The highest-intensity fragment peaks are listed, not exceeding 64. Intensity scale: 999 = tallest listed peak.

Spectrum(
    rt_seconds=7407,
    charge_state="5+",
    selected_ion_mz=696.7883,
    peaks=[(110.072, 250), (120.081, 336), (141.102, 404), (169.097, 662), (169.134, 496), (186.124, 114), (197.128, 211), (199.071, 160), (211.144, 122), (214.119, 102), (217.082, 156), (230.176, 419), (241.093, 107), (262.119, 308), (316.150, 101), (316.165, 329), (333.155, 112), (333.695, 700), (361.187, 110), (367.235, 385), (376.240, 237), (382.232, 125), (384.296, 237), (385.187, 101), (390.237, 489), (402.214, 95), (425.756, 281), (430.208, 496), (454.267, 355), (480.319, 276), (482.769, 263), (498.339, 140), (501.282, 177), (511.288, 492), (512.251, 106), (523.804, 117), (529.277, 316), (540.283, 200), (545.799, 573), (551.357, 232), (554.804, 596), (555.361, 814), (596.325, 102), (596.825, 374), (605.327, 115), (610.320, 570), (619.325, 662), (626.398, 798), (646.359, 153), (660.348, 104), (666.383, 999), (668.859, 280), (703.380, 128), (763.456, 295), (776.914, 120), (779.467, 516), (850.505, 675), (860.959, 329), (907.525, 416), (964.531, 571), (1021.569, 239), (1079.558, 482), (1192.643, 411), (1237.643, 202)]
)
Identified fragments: 367.235 [b1], 480.319 [b2], 551.357 [b3], 666.383 [b4], 333.695 [b4^2+], 779.467 [b5], 390.237 [b5^2+], 850.505 [b6], 425.756 [b6^2+], 907.525 [b7], 454.267 [b7^2+], 1021.569 [b8], 511.288 [b8^2+], 316.165 [int(PAF)], 333.155 [int(AFN)], 361.187 [int(FNV)], 430.208 [int(PAFN)], 110.072 [Imm-H], 120.081 [Imm-F]
Peptide call: (tmt)-HIADLAGNPDLILPVPAFNVINGGSHAGNK(tmt) - 0.90
Modified residues: a TMT 6/10/11-plex tag on the N-terminus and a TMT 6/10/11-plex tag on K30
Formula: C151[13C]8H253N41[15N]2O44
Precursor error: -1.1 ppm
Share of listed intensity explained: 37%
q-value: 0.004
Organism: Homo sapiens
Order taken from the database: P9-K30

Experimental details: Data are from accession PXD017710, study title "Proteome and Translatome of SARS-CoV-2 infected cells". In terms of species, the sample is from Homo sapiens. The sample: run type: fraction series; material: cells; fraction: 6. Protein cleavage by trypsin. The instrument in this experiment was Q Exactive HF; ions were fragmented by HCD.